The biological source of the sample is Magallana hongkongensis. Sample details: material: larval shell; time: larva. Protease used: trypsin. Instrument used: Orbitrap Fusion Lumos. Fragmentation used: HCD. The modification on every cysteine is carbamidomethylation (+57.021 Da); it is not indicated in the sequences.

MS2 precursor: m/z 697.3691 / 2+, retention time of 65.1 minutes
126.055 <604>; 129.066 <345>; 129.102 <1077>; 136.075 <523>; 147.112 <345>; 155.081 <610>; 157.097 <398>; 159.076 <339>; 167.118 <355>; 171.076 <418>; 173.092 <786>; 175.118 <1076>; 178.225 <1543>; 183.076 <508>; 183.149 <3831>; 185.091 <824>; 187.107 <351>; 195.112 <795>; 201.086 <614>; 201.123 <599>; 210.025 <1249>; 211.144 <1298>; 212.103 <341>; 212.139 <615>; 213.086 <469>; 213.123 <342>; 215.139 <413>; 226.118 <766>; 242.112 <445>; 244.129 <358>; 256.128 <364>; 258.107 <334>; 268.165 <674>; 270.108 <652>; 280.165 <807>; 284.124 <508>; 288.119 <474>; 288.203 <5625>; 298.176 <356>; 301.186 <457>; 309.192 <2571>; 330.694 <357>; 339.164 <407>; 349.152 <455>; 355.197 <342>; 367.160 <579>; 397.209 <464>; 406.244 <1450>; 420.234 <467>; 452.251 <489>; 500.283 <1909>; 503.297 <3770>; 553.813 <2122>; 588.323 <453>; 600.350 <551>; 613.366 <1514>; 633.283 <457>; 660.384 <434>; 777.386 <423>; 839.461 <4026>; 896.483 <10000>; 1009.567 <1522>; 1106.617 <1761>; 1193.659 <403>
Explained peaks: y1 (175.118) | y2 (288.203) | y4 (500.283) | y5 (613.366) | y7 (839.461) | y7++ (420.234) | y8 (896.483) | y9 (1009.567) | y10 (1106.617) | y10++ (553.813) | y11 (1193.659) | b2 (201.086) | b3 (288.119) | y11-H2O++ (588.323) | b2-H2O (183.076) | b3-H2O (270.108) | b4-H2O (367.160) | a2 (173.092) | int(GP) (155.081) | int(SP-CO) (157.097) | int(AS) (159.076) | int(PI-CO) (183.149) | int(SP) (185.091) | int(PI) (211.144) | int(PD) (213.086) | int(ASP) (256.128) | int(PIG) (268.165) | int(SPI-H2O) (280.165) | int(GPE) (284.124) | int(SPI) (298.176) | int(SPIG) (355.197) | int(IGPE) (397.209)
Peptide matches:
  EASPIGPELPDLR, 0.99
Elemental formula: C61H100N16O21
Theoretical neutral mass: 1392.7249 Da
Explained intensity: 66%
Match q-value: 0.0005
Measured neutral mass: 1392.724 Da
Residues whose order the peaks leave open: E1-A2, P7-E8, P10-D11